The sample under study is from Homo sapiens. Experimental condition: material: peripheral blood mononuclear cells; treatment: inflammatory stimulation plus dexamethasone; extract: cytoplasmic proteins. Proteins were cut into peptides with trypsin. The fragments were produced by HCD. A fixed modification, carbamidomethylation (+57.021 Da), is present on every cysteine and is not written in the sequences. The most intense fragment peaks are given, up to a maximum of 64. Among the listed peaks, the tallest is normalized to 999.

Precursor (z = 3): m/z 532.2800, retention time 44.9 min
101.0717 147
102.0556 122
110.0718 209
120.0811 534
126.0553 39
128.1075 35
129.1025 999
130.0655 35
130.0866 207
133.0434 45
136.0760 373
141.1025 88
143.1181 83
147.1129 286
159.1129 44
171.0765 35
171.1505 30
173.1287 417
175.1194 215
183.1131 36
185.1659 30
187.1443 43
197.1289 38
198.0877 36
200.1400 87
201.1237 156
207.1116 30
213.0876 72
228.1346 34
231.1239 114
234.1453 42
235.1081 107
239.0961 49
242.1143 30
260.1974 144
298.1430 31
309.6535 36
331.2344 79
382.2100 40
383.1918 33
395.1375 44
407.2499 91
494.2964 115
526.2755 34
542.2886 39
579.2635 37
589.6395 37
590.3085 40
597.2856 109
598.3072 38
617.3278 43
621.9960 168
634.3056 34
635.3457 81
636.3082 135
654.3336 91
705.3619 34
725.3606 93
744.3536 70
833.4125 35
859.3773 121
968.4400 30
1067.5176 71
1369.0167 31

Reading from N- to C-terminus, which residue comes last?
The residue is lysine (K).

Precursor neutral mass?
That works out to 1593.818 Da: (m/z − 1.00728) × 3.

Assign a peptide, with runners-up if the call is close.
QSLAKVENACYALK
Estimated probability: 0.99

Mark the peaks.
129.1025 y(1)-H2O | 136.0760 Y immonium | 147.1129 y(1) | 130.0866 y(1)-NH3 | 101.0717 a(1) | 260.1974 y(2) | 102.0556 E immonium | 494.2964 y(4) | 725.3606 y(6) | 654.3336 y(5) | 331.2344 y(3) | 1067.5176 y(9) | 133.0434 C(cam) immonium | 395.1375 internal-ACY | 382.2100 b(4)-H2O | 598.3072 y(10)^2 | 198.0877 b(2)-H2O | 526.2755 parent-H2O^3 | 383.1918 b(4)-NH3 | 968.4400 y(8)

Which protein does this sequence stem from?
Translin-associated protein X (TSNAX, Q99598), residues 248 to 261.

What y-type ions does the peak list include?
y1, y2, y3, y4, y5, y6, y8, y9 and y10.

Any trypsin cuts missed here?
Yes; the enzyme missed 1, after K5.

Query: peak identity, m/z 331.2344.
The signal at m/z 331.2344 is annotated y(3): the last 3 residues (ALK), charge 1+.